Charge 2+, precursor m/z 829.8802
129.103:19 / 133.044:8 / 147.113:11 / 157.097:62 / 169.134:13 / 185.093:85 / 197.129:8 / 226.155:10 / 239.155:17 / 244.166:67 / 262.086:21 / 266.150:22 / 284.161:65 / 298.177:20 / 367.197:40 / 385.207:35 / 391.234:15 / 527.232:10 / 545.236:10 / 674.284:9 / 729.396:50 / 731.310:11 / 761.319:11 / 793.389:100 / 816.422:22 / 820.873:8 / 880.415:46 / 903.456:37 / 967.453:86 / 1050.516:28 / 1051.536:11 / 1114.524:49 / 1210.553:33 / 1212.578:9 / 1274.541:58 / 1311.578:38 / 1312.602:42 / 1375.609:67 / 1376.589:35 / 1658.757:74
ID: SPVTC(+57.02)FSSPGM(+15.99)TFPK, probability 99%
Molecular formula: C73H111N17O23S2; Monoisotopic mass: 1657.7480 Da; Precursor mass error: -1.3 ppm; Intensity explained: 85%; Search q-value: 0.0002; Taxon: Drosophila melanogaster; Order not fixed by the main ion series: S1-P2, P9-T12
Peak annotations:
129.103:19 = y1-18 / 133.044:8 = imm C(cam) / 147.113:11 = y1 / 157.097:62 = a2 / 169.134:13 = int. PV-28 / 185.093:85 = b2 / 197.129:8 = int. PV / 226.155:10 = y2-18 / 239.155:17 = ? / 244.166:67 = y2 / 262.086:21 = int. TC(+57.02) / 266.150:22 = b3-18 / 284.161:65 = b3 / 298.177:20 = int. PVT / 367.197:40 = b4-18 / 385.207:35 = b4 / 391.234:15 = y3 / 527.232:10 = b5-18 / 545.236:10 = b5 / 674.284:9 = ? / 729.396:50 = y7-64 / 731.310:11 = ? / 761.319:11 = b7-18 / 793.389:100 = y7 / 816.422:22 = y8-64 / 820.873:8 = precursor-18(2+) / 880.415:46 = y8 / 903.456:37 = y9-64 / 967.453:86 = y9 / 1050.516:28 = ? / 1051.536:11 = ? / 1114.524:49 = y10 / 1210.553:33 = y11-64 / 1212.578:9 = ? / 1274.541:58 = y11 / 1311.578:38 = ? / 1312.602:42 = ? / 1375.609:67 = y12 / 1376.589:35 = ? / 1658.757:74 = precursor

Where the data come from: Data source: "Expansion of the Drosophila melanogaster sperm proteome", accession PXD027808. Material from Drosophila melanogaster was analysed. Proteolytic enzyme: trypsin. Mass spectrometer used: Q Exactive.